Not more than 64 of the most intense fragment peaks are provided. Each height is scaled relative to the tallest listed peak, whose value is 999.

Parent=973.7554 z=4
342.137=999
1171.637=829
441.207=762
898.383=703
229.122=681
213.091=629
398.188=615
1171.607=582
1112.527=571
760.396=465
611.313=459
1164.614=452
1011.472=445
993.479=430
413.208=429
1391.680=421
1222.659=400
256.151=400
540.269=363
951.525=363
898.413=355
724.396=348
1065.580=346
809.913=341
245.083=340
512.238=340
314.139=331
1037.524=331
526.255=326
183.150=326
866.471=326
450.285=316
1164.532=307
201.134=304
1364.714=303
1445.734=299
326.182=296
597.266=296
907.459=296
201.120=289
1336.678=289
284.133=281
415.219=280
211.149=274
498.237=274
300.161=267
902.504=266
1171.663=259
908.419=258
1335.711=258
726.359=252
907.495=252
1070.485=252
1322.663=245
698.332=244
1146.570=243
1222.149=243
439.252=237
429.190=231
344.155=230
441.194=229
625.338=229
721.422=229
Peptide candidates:
1. VEPIPWNQAEGDLTPDEVVALVGQGLQEGERDFGVK [90%]
Modifications: none; Precursor mass error: +15.4 ppm; Explained intensity: 27%; Backbone bonds with an ion: 13 of 35; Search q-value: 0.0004; Protein match: Adenosine deaminase (ADA, P00813); Position in protein: 112-147
Interpreted peaks:
  201.120 a_2
  229.122 b_2
  439.252 b_4
  450.285 y_4
  540.269 y_15³⁺
  721.422 y_6
  760.396 y_14²⁺
  809.913 y_15²⁺
  866.471 y_16²⁺
  907.459 y_8
  951.525 y_18²⁺
  1065.580 y_20²⁺
  1146.570 b_10-H2O
  1171.607 y_22²⁺
  1222.149 y_23²⁺
  1222.659 y_23²⁺ isotope
  1364.714 y_26²⁺
  1445.734 y_13-NH3

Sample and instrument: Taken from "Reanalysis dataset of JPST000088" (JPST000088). The sample is from Homo sapiens. Raw data were re-searched with three search engines and a combined score under target-decoy FDR control. Runs are repeated analyses of the same fibroblast line, with no experimental groups. The proteins underwent trypsin digestion. Instrument = TripleTOF 5600.